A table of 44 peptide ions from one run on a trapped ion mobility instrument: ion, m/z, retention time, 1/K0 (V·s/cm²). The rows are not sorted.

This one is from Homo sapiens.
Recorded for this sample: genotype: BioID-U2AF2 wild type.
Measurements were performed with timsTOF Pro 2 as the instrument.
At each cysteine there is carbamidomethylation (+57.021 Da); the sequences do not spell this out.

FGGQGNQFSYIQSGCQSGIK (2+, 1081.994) RT 60.7 min; 1/K0 = 1.219
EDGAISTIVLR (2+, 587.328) RT 65.0 min; 1/K0 = 0.928
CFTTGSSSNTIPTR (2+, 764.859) RT 43.5 min; 1/K0 = 1.031
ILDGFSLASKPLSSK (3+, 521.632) RT 67.7 min; 1/K0 = 0.891
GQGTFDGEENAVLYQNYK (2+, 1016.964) RT 62.1 min; 1/K0 = 1.162
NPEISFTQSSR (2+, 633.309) RT 46.6 min; 1/K0 = 0.948
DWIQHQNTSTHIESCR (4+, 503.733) RT 39.5 min; 1/K0 = 0.891
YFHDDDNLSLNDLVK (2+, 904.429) RT 71.6 min; 1/K0 = 1.131
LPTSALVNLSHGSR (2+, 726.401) RT 56.3 min; 1/K0 = 1.085
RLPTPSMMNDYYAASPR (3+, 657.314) RT 61.7 min; 1/K0 = 0.937
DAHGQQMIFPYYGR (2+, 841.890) RT 63.8 min; 1/K0 = 1.084
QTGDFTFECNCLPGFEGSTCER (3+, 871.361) RT 78.5 min; 1/K0 = 0.962
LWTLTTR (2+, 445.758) RT 57.9 min; 1/K0 = 0.832
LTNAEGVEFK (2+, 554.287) RT 44.3 min; 1/K0 = 0.917
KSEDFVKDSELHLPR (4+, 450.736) RT 51.5 min; 1/K0 = 0.840
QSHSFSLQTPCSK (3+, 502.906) RT 39.2 min; 1/K0 = 0.804
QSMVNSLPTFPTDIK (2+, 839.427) RT 78.4 min; 1/K0 = 1.090
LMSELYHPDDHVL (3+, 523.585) RT 65.7 min; 1/K0 = 0.889
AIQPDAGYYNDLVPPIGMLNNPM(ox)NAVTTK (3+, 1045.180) RT 93.2 min; 1/K0 = 1.075
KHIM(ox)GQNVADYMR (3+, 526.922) RT 34.6 min; 1/K0 = 0.833
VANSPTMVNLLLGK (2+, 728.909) RT 81.3 min; 1/K0 = 1.018
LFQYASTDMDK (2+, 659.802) RT 55.3 min; 1/K0 = 1.011
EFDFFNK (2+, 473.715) RT 66.9 min; 1/K0 = 0.816
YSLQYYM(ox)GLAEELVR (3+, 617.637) RT 92.6 min; 1/K0 = 0.897
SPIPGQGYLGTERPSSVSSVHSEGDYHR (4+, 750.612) RT 51.2 min; 1/K0 = 1.027
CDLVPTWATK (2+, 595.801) RT 64.0 min; 1/K0 = 0.925
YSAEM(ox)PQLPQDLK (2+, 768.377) RT 57.6 min; 1/K0 = 1.056
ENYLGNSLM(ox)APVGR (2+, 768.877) RT 60.7 min; 1/K0 = 1.032
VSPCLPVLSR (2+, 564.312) RT 62.5 min; 1/K0 = 0.887
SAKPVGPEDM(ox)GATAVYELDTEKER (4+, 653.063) RT 53.3 min; 1/K0 = 0.979
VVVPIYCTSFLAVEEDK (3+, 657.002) RT 88.4 min; 1/K0 = 0.935
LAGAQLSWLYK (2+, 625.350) RT 74.6 min; 1/K0 = 0.946
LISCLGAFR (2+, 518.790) RT 62.0 min; 1/K0 = 0.877
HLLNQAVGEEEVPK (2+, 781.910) RT 48.8 min; 1/K0 = 1.135
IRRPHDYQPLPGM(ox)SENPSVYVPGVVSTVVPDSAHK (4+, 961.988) RT 69.5 min; 1/K0 = 1.079
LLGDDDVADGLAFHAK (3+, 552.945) RT 68.1 min; 1/K0 = 0.883
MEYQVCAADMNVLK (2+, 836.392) RT 70.0 min; 1/K0 = 1.075
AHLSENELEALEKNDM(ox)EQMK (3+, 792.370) RT 56.1 min; 1/K0 = 1.003
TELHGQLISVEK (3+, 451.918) RT 45.6 min; 1/K0 = 0.843
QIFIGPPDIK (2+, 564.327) RT 69.3 min; 1/K0 = 0.902
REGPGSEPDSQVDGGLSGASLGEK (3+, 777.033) RT 50.6 min; 1/K0 = 0.919
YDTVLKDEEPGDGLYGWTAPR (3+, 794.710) RT 73.7 min; 1/K0 = 0.960
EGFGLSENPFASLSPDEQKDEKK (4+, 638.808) RT 73.8 min; 1/K0 = 0.902
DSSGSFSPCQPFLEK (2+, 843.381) RT 66.3 min; 1/K0 = 1.070